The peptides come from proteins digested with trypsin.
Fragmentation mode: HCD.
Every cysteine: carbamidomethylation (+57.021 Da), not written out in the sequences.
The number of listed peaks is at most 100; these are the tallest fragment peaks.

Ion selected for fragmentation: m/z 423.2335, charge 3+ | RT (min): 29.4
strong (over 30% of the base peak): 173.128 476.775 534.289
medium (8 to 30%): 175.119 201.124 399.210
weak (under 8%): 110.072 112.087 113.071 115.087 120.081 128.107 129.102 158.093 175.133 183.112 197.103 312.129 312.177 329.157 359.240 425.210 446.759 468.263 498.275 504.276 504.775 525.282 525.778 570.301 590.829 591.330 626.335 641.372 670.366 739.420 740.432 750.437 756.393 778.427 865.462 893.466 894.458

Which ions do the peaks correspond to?
110.072 = immonium H | 112.087 = immonium R-NH3 | 158.093 = y1-NH3 | 173.128 = a2 | 175.119 = y1 | 183.112 = b2-H2O | 201.124 = b2 | 312.177 = y2 | 329.157 = DGR internal | 399.210 = y3 | 468.263 = y8-NH3²⁺ | 476.775 = y8²⁺ | 498.275 = y4 | 525.282 = y9-H2O²⁺ | 525.778 = y9-NH3²⁺ | 534.289 = y9²⁺ | 590.829 = y10²⁺ | 591.330 = y10²⁺ isotope | 626.335 = y5 | 739.420 = y6

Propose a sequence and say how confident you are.
SLDGRLQVSHR
Confidence: very high
Competing matches: none found

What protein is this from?
Mothers against decapentaplegic homolog 5 (SMAD5, Q99717), residues 71 to 81; it is shared, with other genes numbering 4.

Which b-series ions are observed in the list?
b2.

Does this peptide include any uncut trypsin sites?
Missed after R5; count 1.